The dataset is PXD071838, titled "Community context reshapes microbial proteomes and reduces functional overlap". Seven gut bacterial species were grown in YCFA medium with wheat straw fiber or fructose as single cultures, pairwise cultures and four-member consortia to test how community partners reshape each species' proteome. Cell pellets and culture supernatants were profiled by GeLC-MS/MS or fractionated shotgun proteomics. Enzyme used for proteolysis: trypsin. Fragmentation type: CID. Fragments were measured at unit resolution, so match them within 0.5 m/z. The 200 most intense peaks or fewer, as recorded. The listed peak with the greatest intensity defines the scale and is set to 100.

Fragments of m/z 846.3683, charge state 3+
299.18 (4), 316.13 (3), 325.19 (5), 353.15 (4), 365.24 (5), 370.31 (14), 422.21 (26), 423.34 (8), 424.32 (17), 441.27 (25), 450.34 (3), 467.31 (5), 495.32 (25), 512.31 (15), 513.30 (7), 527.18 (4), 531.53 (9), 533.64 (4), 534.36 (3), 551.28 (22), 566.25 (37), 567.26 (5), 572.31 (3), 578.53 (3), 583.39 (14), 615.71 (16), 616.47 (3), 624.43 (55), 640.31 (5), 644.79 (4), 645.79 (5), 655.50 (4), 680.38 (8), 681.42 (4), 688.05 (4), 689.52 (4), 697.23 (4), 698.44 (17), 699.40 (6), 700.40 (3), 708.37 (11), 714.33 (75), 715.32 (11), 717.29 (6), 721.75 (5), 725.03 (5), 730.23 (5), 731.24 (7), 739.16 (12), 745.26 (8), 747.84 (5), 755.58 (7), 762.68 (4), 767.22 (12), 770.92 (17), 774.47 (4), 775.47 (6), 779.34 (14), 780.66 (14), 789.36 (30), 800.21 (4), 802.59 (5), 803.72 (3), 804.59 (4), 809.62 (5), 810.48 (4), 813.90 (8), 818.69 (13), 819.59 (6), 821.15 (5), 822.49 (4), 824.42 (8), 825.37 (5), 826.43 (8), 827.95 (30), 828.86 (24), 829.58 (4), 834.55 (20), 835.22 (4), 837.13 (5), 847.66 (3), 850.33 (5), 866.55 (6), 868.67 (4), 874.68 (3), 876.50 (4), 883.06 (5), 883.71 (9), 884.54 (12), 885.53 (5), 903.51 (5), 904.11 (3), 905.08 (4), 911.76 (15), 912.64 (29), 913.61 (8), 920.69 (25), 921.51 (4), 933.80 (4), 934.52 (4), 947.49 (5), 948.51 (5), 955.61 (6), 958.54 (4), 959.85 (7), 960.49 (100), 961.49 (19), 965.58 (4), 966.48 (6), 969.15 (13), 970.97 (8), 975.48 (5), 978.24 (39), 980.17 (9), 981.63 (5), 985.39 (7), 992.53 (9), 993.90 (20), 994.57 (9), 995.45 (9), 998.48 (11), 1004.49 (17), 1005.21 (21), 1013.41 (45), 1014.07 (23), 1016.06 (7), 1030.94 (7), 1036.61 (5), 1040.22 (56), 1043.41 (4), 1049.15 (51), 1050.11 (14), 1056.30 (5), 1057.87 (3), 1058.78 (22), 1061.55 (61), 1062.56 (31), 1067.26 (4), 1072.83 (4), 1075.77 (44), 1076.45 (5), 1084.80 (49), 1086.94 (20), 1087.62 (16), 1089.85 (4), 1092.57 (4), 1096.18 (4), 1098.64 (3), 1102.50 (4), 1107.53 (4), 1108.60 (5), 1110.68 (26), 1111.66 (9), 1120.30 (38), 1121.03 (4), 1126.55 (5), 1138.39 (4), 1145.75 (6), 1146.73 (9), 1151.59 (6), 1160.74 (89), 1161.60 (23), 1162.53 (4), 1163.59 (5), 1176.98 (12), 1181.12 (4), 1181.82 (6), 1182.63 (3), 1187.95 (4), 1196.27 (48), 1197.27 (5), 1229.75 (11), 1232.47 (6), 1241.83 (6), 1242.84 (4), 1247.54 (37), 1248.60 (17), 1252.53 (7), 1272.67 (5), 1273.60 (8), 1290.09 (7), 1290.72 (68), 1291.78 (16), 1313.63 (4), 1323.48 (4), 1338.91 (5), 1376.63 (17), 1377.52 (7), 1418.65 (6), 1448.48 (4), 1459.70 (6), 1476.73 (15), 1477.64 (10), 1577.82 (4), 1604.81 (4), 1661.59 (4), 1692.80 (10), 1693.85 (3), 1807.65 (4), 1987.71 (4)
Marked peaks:
365.24 y3+ +FAK
422.21 y4+ +G
551.28 y5+ +E
714.33 y6+ +Y
960.49 y8+ +DM
1061.55 y9+ +T
531.53 y9++
1247.54 y10+ +W
624.43 y10++
1376.63 y11+ +E
920.69 y15++
978.24 y16++ +D
1013.41 y17++ +A
1049.15 y18++ +A
1084.80 y19++ +A
1120.30 y20++ +A
1176.98 y21++ +L
299.18 b3+ +ANL
370.31 b4+ +A
441.27 b5+ +A
512.31 b6+ +A
583.39 b7+ +A
698.44 b8+ +D
884.54 b10+ +GE
998.48 b11+ +N
1290.72 b13+ +YE
1476.73 b14+ +W
739.16 b14++
1577.82 b15+ +T
789.36 b15++
1692.80 b16+ +D
912.64 b17++ +M
993.90 b18++ +Y
1058.78 b19++ +E
1086.94 b20++ +G
1160.74 b21++ +F
1196.27 b22++ +A
969.15 y16-H2O++
1004.49 y17-H2O++
424.32 b5-NH3+
495.32 b6-NH3+
680.38 b8-H2O+
423.34 y4+ M+1
699.40 b8+ M+1
715.32 y6+ M+1
885.53 b10+ M+1
961.49 y8+ M+1
1062.56 y9+ M+1
1248.60 y10+ M+1
1291.78 b13+ M+1
1377.52 y11+ M+1
1477.64 b14+ M+1
1693.85 b16+ M+1
Proposed sequence: ANLAAAADGENYEWTDMYEGFAK, confident
Calculated monoisotopic mass: 2536.0853 Da
Mass error: -0.9 ppm
Explained intensity: 55%
Cleavages seen: 20 of 22
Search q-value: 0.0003
Source protein: Rubrerythrin (SAMN02745229_01970, A0A1M5Z3B4)
Residues: 125-147
Species: Butyrivibrio fibrisolvens
Precursor neutral mass: 2536.083 Da
Order not shown by the fragments: A1-N2, G9-E10